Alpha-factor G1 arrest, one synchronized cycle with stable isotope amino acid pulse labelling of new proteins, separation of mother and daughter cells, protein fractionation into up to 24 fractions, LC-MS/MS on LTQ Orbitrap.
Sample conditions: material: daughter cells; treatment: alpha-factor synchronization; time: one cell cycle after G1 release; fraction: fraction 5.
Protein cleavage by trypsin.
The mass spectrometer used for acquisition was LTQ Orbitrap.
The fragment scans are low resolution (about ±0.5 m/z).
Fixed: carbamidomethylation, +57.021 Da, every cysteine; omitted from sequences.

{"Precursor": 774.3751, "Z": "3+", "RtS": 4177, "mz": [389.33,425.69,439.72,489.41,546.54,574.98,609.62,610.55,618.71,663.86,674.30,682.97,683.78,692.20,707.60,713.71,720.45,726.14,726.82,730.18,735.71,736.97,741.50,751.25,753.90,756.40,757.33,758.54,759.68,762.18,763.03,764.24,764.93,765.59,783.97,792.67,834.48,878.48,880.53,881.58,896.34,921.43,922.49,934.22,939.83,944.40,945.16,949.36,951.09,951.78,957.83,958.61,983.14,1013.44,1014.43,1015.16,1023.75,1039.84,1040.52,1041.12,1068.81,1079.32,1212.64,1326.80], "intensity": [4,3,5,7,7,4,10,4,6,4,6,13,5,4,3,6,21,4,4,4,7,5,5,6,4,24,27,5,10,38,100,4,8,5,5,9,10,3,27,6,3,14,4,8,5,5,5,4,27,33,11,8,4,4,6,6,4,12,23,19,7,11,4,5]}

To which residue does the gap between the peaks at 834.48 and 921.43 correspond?
The separation is 86.95, consistent with serine (S) at residue mass 87.03.

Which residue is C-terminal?
It is lysine (K).

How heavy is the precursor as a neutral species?
The neutral mass is 2320.103 Da, from (m/z − 1.00728) × 3.

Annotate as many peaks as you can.
720.45 y6
834.48 y7
921.43 y8
1212.64 y11
1326.80 y12
663.86 y12^2+
1040.52 y19^2+
878.48 b8-18
922.49 y8 isotope

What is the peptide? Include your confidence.
1. QISNSNDHVNGSFSNPLDIEK[Label:13C(6)] (confident, 99%)

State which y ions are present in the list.
y6, y7, y8, y11, y12 and y19.

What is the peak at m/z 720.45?
m/z 720.45 corresponds to y6, i.e. the last 6 residues (PLDIEK), charge 1+.